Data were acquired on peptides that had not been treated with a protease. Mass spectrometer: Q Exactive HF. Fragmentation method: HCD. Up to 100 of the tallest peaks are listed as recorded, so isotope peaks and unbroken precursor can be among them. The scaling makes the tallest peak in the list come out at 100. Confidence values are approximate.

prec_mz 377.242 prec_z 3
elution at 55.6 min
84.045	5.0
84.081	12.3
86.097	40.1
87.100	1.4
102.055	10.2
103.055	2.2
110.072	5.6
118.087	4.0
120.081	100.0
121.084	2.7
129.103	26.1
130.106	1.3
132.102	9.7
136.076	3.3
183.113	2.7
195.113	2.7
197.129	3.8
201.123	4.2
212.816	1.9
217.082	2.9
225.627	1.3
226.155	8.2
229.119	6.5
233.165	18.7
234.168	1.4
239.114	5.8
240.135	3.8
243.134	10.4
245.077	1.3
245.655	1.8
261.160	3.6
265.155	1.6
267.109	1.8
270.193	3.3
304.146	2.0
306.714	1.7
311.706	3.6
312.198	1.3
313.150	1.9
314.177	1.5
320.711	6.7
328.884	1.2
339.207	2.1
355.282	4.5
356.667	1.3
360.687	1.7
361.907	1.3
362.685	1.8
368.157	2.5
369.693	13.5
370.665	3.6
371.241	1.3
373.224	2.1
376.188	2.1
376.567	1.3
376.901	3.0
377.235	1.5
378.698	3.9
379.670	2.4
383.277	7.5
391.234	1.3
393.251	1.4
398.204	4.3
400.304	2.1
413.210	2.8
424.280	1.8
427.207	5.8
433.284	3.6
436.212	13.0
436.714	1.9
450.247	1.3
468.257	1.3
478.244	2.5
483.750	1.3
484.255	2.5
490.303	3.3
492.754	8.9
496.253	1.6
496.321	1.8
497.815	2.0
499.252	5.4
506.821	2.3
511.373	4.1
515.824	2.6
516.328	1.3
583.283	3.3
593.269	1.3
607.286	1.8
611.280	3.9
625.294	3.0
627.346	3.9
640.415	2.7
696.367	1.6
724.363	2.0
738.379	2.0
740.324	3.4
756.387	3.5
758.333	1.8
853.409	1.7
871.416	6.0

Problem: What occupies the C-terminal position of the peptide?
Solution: Valine, written V.

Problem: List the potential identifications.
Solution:
* RLLKEPKFV (99%)

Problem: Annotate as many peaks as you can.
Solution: 118.087 -> y1; 265.155 -> y2; 393.251 -> y3; 197.129 -> y3^2+; 490.303 -> y4; 245.655 -> y4^2+; 270.193 -> b2; 383.277 -> b3; 511.373 -> b4; 640.415 -> b5; 320.711 -> b5^2+; 433.284 -> b7^2+; 506.821 -> b8^2+; 311.706 -> b5-H2O^2+; 312.198 -> b5-NH3^2+; 424.280 -> b7-H2O^2+; 497.815 -> b8-H2O^2+; 355.282 -> a3; 371.241 -> precursor-H2O^3+; 373.224 -> int PKF; 84.045 -> immonium E-H2O; 84.081 -> immonium K-NH3; 86.097 -> immonium L/I; 102.055 -> immonium E; 120.081 -> immonium F; 87.100 -> immonium L/I M+1; 121.084 -> immonium F M+1

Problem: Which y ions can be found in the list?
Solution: y1, y2, y3 and y4.